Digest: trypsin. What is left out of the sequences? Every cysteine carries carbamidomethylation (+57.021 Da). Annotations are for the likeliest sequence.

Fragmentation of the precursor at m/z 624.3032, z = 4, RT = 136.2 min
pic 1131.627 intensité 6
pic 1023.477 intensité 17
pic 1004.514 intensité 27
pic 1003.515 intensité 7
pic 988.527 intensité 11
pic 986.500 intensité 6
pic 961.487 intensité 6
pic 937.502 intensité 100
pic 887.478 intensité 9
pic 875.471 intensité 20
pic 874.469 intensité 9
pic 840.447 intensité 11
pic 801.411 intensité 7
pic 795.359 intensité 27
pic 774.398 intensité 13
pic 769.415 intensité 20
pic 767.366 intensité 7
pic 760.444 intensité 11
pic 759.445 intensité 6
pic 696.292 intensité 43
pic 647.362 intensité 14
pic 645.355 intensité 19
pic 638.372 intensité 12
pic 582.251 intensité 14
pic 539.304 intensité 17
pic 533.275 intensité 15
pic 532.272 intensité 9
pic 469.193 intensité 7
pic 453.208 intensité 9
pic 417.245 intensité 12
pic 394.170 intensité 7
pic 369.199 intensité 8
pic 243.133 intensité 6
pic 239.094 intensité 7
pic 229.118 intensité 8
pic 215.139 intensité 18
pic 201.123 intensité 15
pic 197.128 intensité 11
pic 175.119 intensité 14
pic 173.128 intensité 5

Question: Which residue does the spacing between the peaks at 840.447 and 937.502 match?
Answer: A gap of 97.055 fits proline (P), residue mass 97.053.

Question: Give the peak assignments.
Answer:
m/z 937.502: y9
m/z 696.292: b6
m/z 795.359: b7
m/z 769.415: y7
m/z 215.139: internal LE-CO
m/z 1023.477: b9
m/z 539.304: y5
m/z 201.123: internal DL-CO
m/z 175.119: y1
m/z 582.251: b5
m/z 638.372: y6
m/z 840.447: y8
m/z 453.208: b4
m/z 369.199: y3
m/z 229.118: internal DL
m/z 767.366: a7
m/z 243.133: internal LE

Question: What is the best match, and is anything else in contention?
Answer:
  HSDLENVLDIGGSGYPAMVAVHGR (prob. 0.90)

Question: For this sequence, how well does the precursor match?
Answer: Error -9.4 ppm vs. calculated m/z 624.3090.

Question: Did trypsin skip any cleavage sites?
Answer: None were missed.